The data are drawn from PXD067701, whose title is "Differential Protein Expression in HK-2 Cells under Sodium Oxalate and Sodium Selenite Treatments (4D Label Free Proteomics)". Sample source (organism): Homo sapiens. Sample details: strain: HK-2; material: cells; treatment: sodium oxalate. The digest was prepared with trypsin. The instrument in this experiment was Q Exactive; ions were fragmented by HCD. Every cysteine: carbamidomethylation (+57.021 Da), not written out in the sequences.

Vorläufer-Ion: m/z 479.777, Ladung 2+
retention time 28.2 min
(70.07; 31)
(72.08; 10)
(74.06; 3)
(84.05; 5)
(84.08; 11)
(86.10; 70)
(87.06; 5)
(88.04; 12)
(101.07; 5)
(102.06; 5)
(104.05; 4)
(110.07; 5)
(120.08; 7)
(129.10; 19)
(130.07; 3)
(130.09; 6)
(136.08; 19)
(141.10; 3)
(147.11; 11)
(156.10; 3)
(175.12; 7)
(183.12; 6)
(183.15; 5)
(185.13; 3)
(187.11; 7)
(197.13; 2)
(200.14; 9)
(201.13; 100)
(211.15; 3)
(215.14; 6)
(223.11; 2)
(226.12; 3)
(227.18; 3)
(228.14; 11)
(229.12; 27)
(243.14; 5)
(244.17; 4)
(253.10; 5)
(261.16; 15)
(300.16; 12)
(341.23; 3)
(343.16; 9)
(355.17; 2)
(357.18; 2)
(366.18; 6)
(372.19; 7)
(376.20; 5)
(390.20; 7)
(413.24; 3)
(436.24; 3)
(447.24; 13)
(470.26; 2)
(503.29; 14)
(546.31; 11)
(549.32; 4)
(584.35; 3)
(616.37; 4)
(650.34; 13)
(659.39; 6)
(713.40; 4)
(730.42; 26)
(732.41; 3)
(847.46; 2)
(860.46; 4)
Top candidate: DIALVAGGSR
Estimated probability: 0.99
Calculated monoisotopic mass: 957.5243 Da | Explained intensity: 51% | Bond coverage: 6 of 9 | Species: Homo sapiens | Peptide ends: one end was not made by the enzyme
Annotated peaks: 72.08 is immonium V; 86.10 is immonium L/I; 88.04 is a1; 175.12 is y1; 185.13 is internal IA; 201.13 is a2; 228.14 is internal VAG; 229.12 is b2; 300.16 is b3; 376.20 is y4; 413.24 is b4; 447.24 is y5; 546.31 is y6; 659.39 is y7; 713.40 is y8-NH3; 730.42 is y8